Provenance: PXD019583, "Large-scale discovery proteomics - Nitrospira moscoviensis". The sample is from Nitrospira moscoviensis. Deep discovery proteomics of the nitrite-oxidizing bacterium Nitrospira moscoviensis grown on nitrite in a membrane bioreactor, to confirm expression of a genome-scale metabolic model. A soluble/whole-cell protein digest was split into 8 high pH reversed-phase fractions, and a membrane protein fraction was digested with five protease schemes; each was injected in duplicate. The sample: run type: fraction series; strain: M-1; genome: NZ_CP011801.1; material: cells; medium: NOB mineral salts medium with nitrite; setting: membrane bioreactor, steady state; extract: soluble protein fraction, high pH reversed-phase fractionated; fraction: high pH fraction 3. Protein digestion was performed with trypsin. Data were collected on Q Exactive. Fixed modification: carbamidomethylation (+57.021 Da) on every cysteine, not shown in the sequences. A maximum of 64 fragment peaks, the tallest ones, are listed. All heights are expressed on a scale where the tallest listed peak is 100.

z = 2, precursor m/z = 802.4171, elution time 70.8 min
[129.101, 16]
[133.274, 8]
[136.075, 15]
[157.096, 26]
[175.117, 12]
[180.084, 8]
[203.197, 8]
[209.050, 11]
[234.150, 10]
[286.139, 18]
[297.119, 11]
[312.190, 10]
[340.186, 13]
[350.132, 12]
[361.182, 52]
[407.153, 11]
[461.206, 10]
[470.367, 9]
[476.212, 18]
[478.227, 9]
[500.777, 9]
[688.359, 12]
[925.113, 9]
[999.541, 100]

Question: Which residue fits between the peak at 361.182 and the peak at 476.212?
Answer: The spacing comes out at 115.030. That corresponds to asparagine (N) with deamidation, residue mass 115.027.

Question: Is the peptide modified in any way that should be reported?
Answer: Yes, it bears deamidation on N12.

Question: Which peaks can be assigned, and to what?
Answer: y1 175.117; y3 361.182; y4 476.212; y6 688.359; y9 999.541; b2 157.096; b3 286.139; a2 129.101; int. PTL 312.190; int. GEY 350.132; int. GEYG 407.153; Y immonium 136.075

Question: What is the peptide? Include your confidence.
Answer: VGEYGVPTLIVN(deam)GER
P(correct): 0.99

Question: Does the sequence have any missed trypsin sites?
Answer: No missed cleavages.

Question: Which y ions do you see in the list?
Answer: y1, y3, y4, y6 and y9.

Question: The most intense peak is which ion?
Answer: m/z 999.541, ion y9, the last 9 residues (PTLIVNGER), charge 1+.